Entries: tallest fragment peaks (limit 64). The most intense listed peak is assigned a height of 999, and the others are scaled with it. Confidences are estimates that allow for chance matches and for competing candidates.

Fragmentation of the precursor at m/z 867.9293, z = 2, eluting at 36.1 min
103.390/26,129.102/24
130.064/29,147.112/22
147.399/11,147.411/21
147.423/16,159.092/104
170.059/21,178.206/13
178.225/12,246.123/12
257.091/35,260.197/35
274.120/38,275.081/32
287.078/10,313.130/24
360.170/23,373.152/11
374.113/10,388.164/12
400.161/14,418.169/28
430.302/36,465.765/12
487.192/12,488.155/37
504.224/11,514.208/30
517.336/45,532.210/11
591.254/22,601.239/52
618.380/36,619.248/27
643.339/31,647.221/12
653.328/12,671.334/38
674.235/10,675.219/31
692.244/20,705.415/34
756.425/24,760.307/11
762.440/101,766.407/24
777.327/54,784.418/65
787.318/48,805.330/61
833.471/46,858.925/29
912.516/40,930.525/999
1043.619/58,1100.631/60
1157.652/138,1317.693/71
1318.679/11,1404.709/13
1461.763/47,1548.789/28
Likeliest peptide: SGSC(+57.02)GGWLPAGSTSGLLK
Estimated probability: 0.99
Elemental formula: C74H119N21O25S
Theoretical neutral mass: 1733.8407 Da
Error: +1.9 ppm
Intensity explained: 62%
Bonds covered: 10 of 17
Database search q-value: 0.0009
Precursor neutral mass: 1733.844 Da
Stretches of unproven order: S1-W7, G15-L16
Fragment matches: 930.525 is y10, 159.092 is immonium W, 762.440 is y8, 805.330 is b8, 1043.619 is y11, 777.327 is a8, 787.318 is b8-18, 833.471 is y9, 517.336 is y5, 912.516 is y10-18, 488.155 is b6-18, 430.302 is y4, 618.380 is y6, 260.197 is y2, 705.415 is y7, 275.081 is int C(+57.02)GG, 858.925 is parent-18^2, 129.102 is y1-18, 147.112 is y1, 692.244 is b7, 465.765 is y10^2, 374.113 is b4-18, 674.235 is b7-18

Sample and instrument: Sample details: run type: standard; material: synthetic tryptic peptide pool. Fragmentation was carried out by HCD, with Orbitrap Fusion ETD as the instrument. Sample: chemically synthesised peptides.